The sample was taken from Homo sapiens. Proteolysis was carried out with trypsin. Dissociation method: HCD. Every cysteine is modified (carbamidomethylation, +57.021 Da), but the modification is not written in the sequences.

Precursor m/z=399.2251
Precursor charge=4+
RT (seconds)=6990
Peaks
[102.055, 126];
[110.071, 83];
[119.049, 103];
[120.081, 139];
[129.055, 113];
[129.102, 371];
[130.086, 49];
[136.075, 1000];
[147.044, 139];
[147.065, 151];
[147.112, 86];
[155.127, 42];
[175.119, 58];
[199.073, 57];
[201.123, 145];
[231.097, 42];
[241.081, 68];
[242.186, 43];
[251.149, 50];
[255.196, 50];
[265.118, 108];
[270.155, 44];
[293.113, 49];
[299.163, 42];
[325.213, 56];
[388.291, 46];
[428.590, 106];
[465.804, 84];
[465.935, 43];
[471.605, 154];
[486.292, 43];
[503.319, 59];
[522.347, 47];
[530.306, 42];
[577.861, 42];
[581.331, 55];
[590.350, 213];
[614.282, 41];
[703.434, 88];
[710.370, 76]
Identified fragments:
- 102.055: imm E
- 129.102: y1-H2O
- 130.086: y1-NH3
- 136.075: imm Y
- 147.112: y1
- 201.123: int. LS
- 242.186: y2-H2O
- 265.118: a2
- 293.113: b2
- 388.291: y3
- 465.804: y8 2+
- 486.292: y4-NH3
- 503.319: y4
- 522.347: y9 2+
- 577.861: y10-H2O 2+
- 590.350: y5
- 703.434: y6
Possible identities:
* YEEEIKVLSDKLK | 99%
Modifications: none; Theoretical neutral mass: 1592.8661 Da; Precursor mass error: +3.2 ppm; Measured neutral mass: 1592.871 Da; Residues whose order the peaks leave open: Y1-E2, K6-V7, K11-L12